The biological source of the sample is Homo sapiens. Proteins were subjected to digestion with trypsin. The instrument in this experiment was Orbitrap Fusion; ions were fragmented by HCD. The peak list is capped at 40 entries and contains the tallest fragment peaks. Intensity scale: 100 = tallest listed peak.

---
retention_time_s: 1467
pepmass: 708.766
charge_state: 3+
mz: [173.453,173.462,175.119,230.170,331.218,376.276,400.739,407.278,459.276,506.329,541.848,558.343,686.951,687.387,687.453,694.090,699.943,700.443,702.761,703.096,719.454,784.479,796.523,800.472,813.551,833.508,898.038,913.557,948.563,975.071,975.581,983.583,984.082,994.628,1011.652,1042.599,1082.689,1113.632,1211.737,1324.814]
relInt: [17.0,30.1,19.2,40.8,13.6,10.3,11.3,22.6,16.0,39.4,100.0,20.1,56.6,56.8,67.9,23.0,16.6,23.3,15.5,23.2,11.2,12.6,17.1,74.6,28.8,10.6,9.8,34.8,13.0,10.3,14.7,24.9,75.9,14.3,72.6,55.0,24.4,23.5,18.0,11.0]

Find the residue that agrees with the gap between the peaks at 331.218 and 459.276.
The match is glutamine (Q): gap 128.058, residue mass 128.059.

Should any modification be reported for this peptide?
Yes, the following: a TMT 6/10/11-plex tag on the N-terminus and a TMT 6/10/11-plex tag on K14.

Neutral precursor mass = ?
Take the m/z, subtract 1.00728, multiply what remains by 3, and you get 2123.276 Da.

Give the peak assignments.
- y1 +R, 175.119
- y5, 813.551
- y5^2+, 407.278
- y7 +PT, 1011.652
- y7^2+, 506.329
- y8 +A, 1082.689
- y8^2+, 541.848
- y9 +E, 1211.737
- y10 +L, 1324.814
- y11^2+ +L, 719.454
- y13^2+ +VE, 833.508
- b1 +[TMT6plex]-T, 331.218
- b2 +Q, 459.276
- b3 +V, 558.343
- b4 +E, 687.387
- b5 +L, 800.472
- b6 +L, 913.557
- b7 +E, 1042.599
- b8 +A, 1113.632
- b14^2+, 975.581
- y5-17, 796.523
- y7-17, 994.628
- p-18^3+, 702.761
- p-17^3+, 703.096
- whole tag, 230.170

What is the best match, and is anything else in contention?
[TMT6plex]-TQVELLEAPTPALK[TMT6plex]R
Certainty: 0.99

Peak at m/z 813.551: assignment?
That peak, m/z 813.551, is y5: the last 5 residues (PALKR), charge 1+.

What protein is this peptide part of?
Glycogen [starch] synthase, muscle (GYS1, P13807), residues 75 to 89.